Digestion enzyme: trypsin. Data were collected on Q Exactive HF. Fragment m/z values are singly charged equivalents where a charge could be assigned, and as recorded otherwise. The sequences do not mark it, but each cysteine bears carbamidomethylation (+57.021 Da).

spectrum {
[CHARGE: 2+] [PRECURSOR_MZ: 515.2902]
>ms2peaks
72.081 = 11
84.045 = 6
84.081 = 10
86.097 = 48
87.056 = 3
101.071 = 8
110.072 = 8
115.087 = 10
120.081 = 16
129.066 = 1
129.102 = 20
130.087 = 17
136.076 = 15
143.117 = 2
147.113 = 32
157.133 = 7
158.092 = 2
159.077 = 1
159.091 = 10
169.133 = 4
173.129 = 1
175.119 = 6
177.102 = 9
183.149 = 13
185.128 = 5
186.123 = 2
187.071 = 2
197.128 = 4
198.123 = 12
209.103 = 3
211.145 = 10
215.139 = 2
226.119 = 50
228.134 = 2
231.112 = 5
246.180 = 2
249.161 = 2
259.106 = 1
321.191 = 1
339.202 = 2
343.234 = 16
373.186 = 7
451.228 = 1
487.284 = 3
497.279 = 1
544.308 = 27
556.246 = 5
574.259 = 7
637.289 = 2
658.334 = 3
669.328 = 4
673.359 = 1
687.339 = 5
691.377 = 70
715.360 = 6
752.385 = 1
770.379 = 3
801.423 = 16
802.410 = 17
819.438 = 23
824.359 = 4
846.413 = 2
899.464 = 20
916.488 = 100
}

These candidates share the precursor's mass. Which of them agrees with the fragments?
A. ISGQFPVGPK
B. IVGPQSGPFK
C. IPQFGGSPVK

Option C, IPQFGGSPVK. How many b and y ions match? 3 for A, 2 for B and 11 for C.

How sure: 0.99
Fragment assignments: y1 = 147.113; y2 = 246.180; y3 = 343.234; y5 = 487.284; y6 = 544.308; y7 = 691.377; y8 = 819.438; y9 = 916.488; b2 = 211.145; b3 = 339.202; b7 = 687.339; y1-H2O = 129.102; y1-NH3 = 130.087; y7-H2O = 673.359; y8-H2O = 801.423; y8-NH3 = 802.410; y9-NH3 = 899.464; b3-H2O = 321.191; b7-H2O = 669.328; a2 = 183.149; int. PV-CO = 169.133; int. PV = 197.128; int. PQ-CO = 198.123; int. PQ = 226.119; int. PQF = 373.186; int. PQFGGS = 574.259; immonium V = 72.081; immonium Q-NH3 = 84.045; immonium K-NH3 = 84.081; immonium L/I = 86.097; immonium Q = 101.071; immonium F = 120.081